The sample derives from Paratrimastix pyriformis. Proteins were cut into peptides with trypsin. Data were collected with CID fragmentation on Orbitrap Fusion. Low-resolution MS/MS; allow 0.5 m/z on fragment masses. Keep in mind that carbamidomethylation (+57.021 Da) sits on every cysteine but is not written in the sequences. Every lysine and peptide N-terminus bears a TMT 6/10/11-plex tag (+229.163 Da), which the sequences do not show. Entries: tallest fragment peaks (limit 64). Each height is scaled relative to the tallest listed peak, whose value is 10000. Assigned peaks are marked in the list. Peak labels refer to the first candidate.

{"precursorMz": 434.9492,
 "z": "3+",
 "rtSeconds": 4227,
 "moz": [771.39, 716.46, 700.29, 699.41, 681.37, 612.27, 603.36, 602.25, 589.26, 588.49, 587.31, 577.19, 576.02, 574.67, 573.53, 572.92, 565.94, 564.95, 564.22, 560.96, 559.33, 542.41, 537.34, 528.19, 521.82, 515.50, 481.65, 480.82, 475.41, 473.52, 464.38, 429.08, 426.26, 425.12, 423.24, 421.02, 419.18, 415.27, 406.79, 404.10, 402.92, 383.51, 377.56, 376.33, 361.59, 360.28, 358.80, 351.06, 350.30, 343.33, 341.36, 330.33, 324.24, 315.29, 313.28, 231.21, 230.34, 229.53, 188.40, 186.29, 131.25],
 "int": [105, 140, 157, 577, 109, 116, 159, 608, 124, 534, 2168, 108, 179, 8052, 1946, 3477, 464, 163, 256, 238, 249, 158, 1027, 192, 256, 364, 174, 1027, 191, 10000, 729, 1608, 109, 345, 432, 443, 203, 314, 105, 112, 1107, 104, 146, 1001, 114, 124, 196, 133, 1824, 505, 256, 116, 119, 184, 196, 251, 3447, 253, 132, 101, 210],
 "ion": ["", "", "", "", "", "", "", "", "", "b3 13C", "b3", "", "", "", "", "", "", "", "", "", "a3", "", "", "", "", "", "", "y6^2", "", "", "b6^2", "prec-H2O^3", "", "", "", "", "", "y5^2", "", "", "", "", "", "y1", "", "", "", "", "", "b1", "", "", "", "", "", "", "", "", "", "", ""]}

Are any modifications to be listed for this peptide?
None.

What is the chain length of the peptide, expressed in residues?
A total of 7 residues.

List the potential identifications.
IMLPSRK
Posterior probability: 98%
Alternatives: none

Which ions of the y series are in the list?
y1, y5 and y6.

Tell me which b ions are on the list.
b1, b3 and b6.

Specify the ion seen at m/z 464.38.
m/z 464.38: b6^2, the first 6 residues (IMLPSR), charge 2+.

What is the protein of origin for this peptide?
40S ribosomal protein S3 (PAPYR_4798, A0ABQ8ULE9), residues 190 to 196.